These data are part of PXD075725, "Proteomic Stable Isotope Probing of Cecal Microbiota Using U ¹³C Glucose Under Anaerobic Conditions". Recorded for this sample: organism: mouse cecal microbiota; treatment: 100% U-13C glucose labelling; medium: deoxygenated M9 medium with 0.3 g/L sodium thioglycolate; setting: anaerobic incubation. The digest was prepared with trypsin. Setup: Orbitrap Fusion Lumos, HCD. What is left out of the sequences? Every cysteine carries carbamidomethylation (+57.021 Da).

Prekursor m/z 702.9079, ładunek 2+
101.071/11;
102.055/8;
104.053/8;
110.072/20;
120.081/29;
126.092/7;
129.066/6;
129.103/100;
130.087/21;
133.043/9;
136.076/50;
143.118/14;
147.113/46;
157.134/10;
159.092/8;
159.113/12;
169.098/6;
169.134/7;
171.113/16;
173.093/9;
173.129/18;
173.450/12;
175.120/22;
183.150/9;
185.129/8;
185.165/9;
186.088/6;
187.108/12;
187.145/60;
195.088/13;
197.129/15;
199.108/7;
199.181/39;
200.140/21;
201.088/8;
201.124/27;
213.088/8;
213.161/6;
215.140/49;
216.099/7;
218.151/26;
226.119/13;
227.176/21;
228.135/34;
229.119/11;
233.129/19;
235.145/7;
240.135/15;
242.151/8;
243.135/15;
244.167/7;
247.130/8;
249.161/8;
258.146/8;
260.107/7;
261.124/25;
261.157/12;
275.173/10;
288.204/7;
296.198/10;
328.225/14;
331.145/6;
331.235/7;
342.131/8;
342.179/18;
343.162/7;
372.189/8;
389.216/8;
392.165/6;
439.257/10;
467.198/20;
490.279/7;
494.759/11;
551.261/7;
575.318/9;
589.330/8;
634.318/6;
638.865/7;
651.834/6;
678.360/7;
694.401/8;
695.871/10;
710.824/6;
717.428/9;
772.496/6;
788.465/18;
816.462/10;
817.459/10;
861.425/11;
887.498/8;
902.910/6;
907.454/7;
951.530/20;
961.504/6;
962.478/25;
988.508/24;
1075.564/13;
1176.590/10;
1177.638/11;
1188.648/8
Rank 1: KVEEFAKEILAK
Estimated confidence: 0.90
Chemical formula: C65H109N15O19
Theoretical neutral mass: 1403.8024 Da
Precursor error: -0.8 ppm
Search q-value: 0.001
Observed mass: 1403.801 Da
Order not fixed by the main ion series: E3-F5, A6-E8
Peak labels: imm(E) (102.06); imm(F) (120.08); y(1)-H2O (129.10); y(1)-NH3 (130.09); y(1) (147.11); y(2)-H2O (200.14); y(2)-NH3 (201.12); y(2) (218.15); y(3) (331.24); y(10)^2+ (589.33); y(11)^2+ (638.87); parent-NH3^2+ (694.40); y(7) (772.50); b(8) (961.50)